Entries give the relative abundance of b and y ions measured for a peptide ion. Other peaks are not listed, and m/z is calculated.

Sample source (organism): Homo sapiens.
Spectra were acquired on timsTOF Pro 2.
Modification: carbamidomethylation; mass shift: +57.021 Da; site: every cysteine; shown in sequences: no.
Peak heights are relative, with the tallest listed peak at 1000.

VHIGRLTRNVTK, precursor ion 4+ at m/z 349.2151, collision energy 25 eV
579.359 = 1000 <y10(2+)>
522.817 = 505 <y9(2+)>
237.135 = 446 <b2>
282.174 = 376 <b5(2+)>
416.256 = 360 <y7(2+)>
347.229 = 333 <y3>
467.291 = 327 <b8(2+)>
617.373 = 300 <y5>
407.240 = 297 <b4>
524.312 = 291 <b9(2+)>
248.160 = 281 <y2>
718.421 = 274 <y6>
987.606 = 271 <y8>
461.272 = 244 <y4>

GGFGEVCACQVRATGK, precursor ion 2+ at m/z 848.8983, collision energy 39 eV
448.183 = 1000 <b5>
1493.662 = 1000 <b14>
547.251 = 883 <b6>
1150.546 = 802 <y10>
532.320 = 748 <y5>
631.389 = 748 <y6>
990.515 = 729 <y9>
778.319 = 549 <b8>
707.282 = 478 <b7>
1249.614 = 450 <y11>
376.219 = 360 <y4>

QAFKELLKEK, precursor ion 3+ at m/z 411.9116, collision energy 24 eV
444.282 = 1000 <y7(2+)>
315.713 = 878 <y5(2+)>
717.393 = 827 <b6>
759.461 = 770 <y6>
517.816 = 755 <y8(2+)>
276.155 = 705 <y2>
553.334 = 676 <y9(2+)>
887.556 = 540 <y7>
517.334 = 511 <y4>
630.419 = 503 <y5>
404.250 = 144 <y3>

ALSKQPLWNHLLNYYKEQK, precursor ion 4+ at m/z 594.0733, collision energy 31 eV
738.451 = 1000 <b7>
528.314 = 732 <b5>
874.960 = 712 <y13(2+)>
404.214 = 646 <y3>
644.862 = 591 <b11(2+)>
400.255 = 586 <b4>
588.320 = 576 <b10(2+)>
313.187 = 530 <b6(2+)>
701.404 = 530 <b12(2+)>
923.486 = 530 <y14(2+)>
839.957 = 525 <b14(2+)>
758.425 = 520 <b13(2+)>
1038.573 = 520 <b9>
532.309 = 495 <y4>
462.769 = 460 <b8(2+)>
668.356 = 439 <y10(2+)>
348.190 = 429 <y5(2+)>
818.418 = 424 <y12(2+)>
275.171 = 414 <y2>
1085.563 = 414 <y8>
987.515 = 399 <y15(2+)>
858.436 = 384 <y6>
625.367 = 374 <b6>
543.285 = 359 <y8(2+)>
725.378 = 359 <y11(2+)>
695.372 = 338 <y5>
972.479 = 333 <y7>
985.536 = 318 <b16(2+)>
599.827 = 202 <y9(2+)>
924.530 = 141 <b8>
1198.647 = 61 <y9>

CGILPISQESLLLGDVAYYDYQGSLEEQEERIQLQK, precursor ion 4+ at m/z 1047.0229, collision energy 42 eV
444.228 = 1000 <b4>
1245.593 = 487 <y20(2+)>
1352.641 = 451 <y22(2+)>
1295.127 = 444 <y21(2+)>
1300.686 = 408 <y10>
1047.011 = 390 <y17(2+)>
541.280 = 372 <b5>
1210.074 = 329 <y19(2+)>
907.966 = 321 <y15(2+)>
1381.151 = 321 <y23(2+)>
989.497 = 318 <y16(2+)>
998.498 = 285 <b9>
586.325 = 263 <y9(2+)>
1494.235 = 245 <y25(2+)>
1085.530 = 235 <b10>
869.455 = 224 <b8>
1311.698 = 206 <b12>
1128.543 = 170 <y18(2+)>
654.364 = 79 <b6>
1198.614 = 76 <b11>

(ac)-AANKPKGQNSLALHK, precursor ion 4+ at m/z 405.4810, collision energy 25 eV
596.844 = 1000 <y11(2+)>
334.708 = 782 <y6(2+)>
419.233 = 769 <b8(2+)>
524.283 = 763 <b5>
548.317 = 756 <y10(2+)>
468.293 = 711 <y4>
837.458 = 705 <b8>
581.377 = 673 <y5>
668.409 = 564 <y6>
284.172 = 545 <y2>
397.256 = 481 <y3>
967.532 = 442 <y9>
476.254 = 417 <b9(2+)>
1192.680 = 327 <y11>
427.230 = 179 <b4>

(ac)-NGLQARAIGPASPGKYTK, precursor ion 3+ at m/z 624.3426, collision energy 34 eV
426.235 = 1000 <y8(2+)>
693.393 = 805 <y6>
780.425 = 652 <y7>
248.160 = 573 <y2>
347.200 = 536 <y6(2+)>
589.817 = 483 <b12(2+)>
851.462 = 468 <y8>
862.958 = 393 <b17(2+)>
411.224 = 356 <y3>
1020.559 = 333 <b10>
948.515 = 281 <y9>
1178.628 = 259 <b12>
1091.596 = 232 <b11>
546.301 = 187 <b11(2+)>

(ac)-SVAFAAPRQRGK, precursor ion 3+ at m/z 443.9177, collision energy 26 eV
515.799 = 1000 <y9(2+)>
551.317 = 844 <y10(2+)>
600.852 = 768 <y11(2+)>
442.265 = 465 <y8(2+)>
300.155 = 442 <b3>
406.746 = 263 <y7(2+)>
371.228 = 249 <y6(2+)>
229.118 = 235 <b2>
883.522 = 187 <y8>
741.448 = 150 <y6>

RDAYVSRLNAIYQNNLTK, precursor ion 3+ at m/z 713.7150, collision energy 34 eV
898.986 = 1000 <y15(2+)>
589.330 = 671 <y5>
361.245 = 659 <y3>
538.286 = 659 <b9(2+)>
248.160 = 634 <y2>
997.016 = 628 <b17(2+)>
605.304 = 622 <b5>
832.929 = 567 <b14(2+)>
711.878 = 561 <b12(2+)>
889.950 = 512 <b15(2+)>
934.505 = 360 <y16(2+)>
946.492 = 335 <b16(2+)>
1064.573 = 299 <y9>
775.907 = 281 <b13(2+)>
992.018 = 67 <y17(2+)>
630.346 = 55 <b11(2+)>

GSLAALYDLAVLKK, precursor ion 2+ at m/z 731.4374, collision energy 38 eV
949.572 = 1000 <y8>
786.508 = 822 <y7>
329.182 = 750 <b4>
388.292 = 737 <y3>
558.397 = 710 <y5>
513.303 = 658 <b6>
1133.693 = 619 <y10>
400.219 = 579 <b5>
1062.656 = 493 <y9>
671.481 = 454 <y6>
1204.730 = 415 <y11>
1187.667 = 342 <b12>
676.366 = 296 <b7>

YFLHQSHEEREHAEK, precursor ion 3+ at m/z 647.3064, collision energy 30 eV
815.390 = 1000 <y13(2+)>
664.313 = 806 <b10(2+)>
311.139 = 564 <b2>
449.723 = 521 <y7(2+)>
776.373 = 416 <b6>
832.882 = 393 <b13(2+)>
888.924 = 381 <y14(2+)>
897.403 = 362 <b14(2+)>
913.432 = 315 <b7>
626.289 = 280 <y10(2+)>
561.282 = 195 <b4>
689.341 = 191 <b5>
758.848 = 191 <y12(2+)>
690.319 = 171 <y11(2+)>
613.294 = 148 <y5>
281.145 = 35 <b4(2+)>

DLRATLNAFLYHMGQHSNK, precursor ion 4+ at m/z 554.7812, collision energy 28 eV
855.468 = 1000 <b8>
551.248 = 927 <y9(2+)>
243.127 = 899 <y4(2+)>
469.717 = 888 <y8(2+)>
607.790 = 843 <y10(2+)>
716.843 = 814 <y12(2+)>
773.865 = 787 <y13(2+)>
866.435 = 730 <b15(2+)>
681.325 = 713 <y11(2+)>
385.219 = 702 <b3>
229.118 = 663 <b2>
557.304 = 646 <b5>
784.431 = 646 <b7>
670.388 = 601 <b6>
401.187 = 590 <y7(2+)>
801.367 = 540 <y7>
830.407 = 511 <y14(2+)>
1002.537 = 511 <b9>
670.327 = 455 <y6>
1101.489 = 405 <y9>
938.426 = 320 <y8>
558.314 = 309 <b10(2+)>
456.257 = 247 <b4>